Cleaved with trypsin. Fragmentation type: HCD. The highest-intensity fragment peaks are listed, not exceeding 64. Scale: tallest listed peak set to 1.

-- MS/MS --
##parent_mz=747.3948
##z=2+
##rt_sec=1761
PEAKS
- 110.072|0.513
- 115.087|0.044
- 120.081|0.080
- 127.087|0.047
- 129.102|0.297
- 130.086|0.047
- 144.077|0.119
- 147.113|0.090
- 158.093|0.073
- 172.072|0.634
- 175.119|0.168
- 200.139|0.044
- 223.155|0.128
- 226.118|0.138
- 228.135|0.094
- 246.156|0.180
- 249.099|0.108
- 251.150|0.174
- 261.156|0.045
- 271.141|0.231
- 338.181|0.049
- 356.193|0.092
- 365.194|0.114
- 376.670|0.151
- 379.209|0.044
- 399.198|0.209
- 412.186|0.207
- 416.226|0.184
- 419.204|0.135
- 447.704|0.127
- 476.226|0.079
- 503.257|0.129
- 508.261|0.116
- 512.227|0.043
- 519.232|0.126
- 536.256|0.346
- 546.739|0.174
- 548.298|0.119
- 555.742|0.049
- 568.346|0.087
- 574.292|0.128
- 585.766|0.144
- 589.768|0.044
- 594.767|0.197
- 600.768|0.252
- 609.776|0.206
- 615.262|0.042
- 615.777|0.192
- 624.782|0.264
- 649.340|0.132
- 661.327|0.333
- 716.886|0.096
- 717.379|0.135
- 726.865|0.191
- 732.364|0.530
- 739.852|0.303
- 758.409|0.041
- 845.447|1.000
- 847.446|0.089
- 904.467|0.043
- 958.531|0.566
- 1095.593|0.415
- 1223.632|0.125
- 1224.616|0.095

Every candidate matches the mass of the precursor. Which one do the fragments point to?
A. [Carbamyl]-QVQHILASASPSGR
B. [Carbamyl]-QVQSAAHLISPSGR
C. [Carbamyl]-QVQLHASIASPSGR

A, sequence [Carbamyl]-QVQHILASASPSGR. Matched b and y ions by option: 15 for A, 9 for B and 12 for C.

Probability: 99%
Annotation: Imm-H at 110.072, a_1 at 144.077, y_1-NH3 at 158.093, b_1 at 172.072, y_1 at 175.119, int(VQ-CO) at 200.139, int(HI-CO) at 223.155, int(VQ) at 228.135, int(HI) at 251.150, b_2 at 271.141, int(VQH) at 365.194, int(QHI) at 379.209, b_3 at 399.198, y_4 at 416.226, y_5 at 503.257, a_4 at 508.261, b_4-NH3 at 519.232, b_4 at 536.256, y_11^2 at 548.298, y_6 at 574.292, b_5 at 649.340, y_7 at 661.327, y_8 at 732.364, y_9 at 845.447, y_10 at 958.531, y_11 at 1095.593